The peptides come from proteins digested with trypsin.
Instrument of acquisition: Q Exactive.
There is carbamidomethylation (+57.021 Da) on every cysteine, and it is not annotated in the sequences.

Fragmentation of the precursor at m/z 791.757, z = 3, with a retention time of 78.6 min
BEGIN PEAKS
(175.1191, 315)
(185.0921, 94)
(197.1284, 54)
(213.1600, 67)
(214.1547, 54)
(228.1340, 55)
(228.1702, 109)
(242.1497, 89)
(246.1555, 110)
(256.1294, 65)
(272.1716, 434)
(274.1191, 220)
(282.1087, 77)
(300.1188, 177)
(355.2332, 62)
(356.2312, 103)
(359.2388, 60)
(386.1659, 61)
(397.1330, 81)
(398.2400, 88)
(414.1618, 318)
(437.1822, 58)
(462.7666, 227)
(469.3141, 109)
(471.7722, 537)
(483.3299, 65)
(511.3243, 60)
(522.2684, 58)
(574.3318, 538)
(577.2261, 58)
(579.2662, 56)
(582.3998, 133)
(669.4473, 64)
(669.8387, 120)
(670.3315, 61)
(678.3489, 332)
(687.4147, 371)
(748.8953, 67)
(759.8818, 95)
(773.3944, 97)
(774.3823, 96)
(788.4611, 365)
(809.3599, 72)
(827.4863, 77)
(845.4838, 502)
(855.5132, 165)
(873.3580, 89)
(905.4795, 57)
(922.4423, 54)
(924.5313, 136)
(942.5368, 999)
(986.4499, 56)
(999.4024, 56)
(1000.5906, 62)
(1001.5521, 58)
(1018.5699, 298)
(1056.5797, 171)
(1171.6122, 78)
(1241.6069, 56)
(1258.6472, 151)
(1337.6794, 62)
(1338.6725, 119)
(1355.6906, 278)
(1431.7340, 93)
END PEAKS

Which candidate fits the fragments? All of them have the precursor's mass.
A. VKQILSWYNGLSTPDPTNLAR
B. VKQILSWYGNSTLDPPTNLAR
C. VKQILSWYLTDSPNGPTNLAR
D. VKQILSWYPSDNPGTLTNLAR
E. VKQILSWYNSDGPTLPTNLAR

Final answer: D, VKQILSWYPSDNPGTLTNLAR. Number of matched b and y ions: 13 for A, 13 for B, 13 for C, 22 for D and 13 for E.

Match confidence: 99%
Peak identities: 175.1191 -> y1, 185.0921 -> int PS, 214.1547 -> int QI-CO, 228.1340 -> int NL, 228.1702 -> b2, 242.1497 -> int QI, 246.1555 -> y2, 256.1294 -> int PGT, 274.1191 -> int SW, 282.1087 -> int PSD-H2O, 300.1188 -> int PSD, 355.2332 -> int QIL, 356.2312 -> b3, 359.2388 -> y3, 414.1618 -> int PSDN, 437.1822 -> int SWY, 462.7666 -> y9-H2O²⁺, 469.3141 -> b4, 471.7722 -> y9²⁺, 483.3299 -> int KQIL, 574.3318 -> y5, 582.3998 -> b5, 669.8387 -> y13-NH3²⁺, 678.3489 -> y13²⁺, 687.4147 -> y6, 759.8818 -> y14²⁺, 788.4611 -> y7, 845.4838 -> y8, 855.5132 -> b7, 924.5313 -> y9-H2O, 942.5368 -> y9, 1001.5521 -> b8-NH3, 1018.5699 -> b8, 1056.5797 -> y10, 1171.6122 -> y11, 1241.6069 -> y12-NH3, 1258.6472 -> y12, 1337.6794 -> y13-H2O, 1338.6725 -> y13-NH3, 1355.6906 -> y13, 1431.7340 -> b12